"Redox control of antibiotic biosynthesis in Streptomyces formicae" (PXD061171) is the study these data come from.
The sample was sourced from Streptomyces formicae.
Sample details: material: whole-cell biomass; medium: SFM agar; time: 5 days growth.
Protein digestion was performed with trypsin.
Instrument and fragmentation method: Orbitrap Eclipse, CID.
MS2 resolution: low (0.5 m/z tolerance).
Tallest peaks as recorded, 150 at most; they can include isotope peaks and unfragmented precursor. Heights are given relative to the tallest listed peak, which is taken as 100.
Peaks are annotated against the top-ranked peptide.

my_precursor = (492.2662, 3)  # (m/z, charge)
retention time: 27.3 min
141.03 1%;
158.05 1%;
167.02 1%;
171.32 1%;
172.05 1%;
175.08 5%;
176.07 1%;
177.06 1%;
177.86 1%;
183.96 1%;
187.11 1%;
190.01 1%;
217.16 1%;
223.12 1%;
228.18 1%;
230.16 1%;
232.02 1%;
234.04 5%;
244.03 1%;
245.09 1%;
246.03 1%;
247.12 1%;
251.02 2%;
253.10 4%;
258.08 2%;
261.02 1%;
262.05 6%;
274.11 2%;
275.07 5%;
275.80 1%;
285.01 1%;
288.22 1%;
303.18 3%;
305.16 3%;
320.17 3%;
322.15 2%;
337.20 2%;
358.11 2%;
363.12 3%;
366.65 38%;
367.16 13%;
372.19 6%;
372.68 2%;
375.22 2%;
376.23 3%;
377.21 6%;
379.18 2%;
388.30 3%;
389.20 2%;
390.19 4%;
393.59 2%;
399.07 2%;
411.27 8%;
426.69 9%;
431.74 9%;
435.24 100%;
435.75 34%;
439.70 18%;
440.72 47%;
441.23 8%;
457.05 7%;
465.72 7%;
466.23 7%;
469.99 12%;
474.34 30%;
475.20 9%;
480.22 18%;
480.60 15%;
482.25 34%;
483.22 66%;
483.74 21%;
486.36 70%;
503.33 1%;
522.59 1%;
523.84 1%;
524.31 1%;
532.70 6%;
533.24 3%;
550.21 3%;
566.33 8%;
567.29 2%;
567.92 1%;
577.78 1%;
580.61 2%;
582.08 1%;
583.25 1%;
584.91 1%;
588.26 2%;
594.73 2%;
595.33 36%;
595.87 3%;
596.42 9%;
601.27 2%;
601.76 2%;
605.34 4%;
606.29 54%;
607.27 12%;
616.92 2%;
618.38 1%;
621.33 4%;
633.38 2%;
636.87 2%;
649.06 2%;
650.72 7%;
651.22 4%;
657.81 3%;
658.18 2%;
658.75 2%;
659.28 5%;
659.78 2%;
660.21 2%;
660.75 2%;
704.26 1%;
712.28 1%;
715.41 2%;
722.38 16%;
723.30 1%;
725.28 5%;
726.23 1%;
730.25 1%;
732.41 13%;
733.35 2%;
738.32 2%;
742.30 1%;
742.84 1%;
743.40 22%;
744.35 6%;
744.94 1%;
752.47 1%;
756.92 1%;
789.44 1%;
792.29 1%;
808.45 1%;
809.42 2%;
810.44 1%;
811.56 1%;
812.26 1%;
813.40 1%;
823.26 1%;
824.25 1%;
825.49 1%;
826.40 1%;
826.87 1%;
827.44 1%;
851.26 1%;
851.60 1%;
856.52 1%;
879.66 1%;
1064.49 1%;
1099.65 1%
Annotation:
- y1, 175.08
- y3, 411.27
- y4, 482.25
- y5, 595.33
- y6, 732.41
- y6++, 366.65
- y7++, 435.24
- y9++, 550.21
- b1, 376.23
- b3, 606.29
- b4, 743.40
- b4++, 372.19
- b5++, 440.72
- b8++, 601.27
- y8-H2O++, 483.74
- b3-H2O, 588.26
- b5-H2O++, 431.74
- y7-NH3++ or y7-H2O++, 426.69
- prec-H2O+++, 486.36
- b3 isotope, 607.27
- y6 isotope, 733.35
- b4 isotope, 744.35
Peptide: [TMTpro]-ADDHHIAHVR
Probability: 99%
Modified residues: a TMTpro tag on the N-terminus; Bond coverage: 8 of 9; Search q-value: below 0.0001; Taxon: Streptomyces formicae; Precursor neutral mass: 1473.777 Da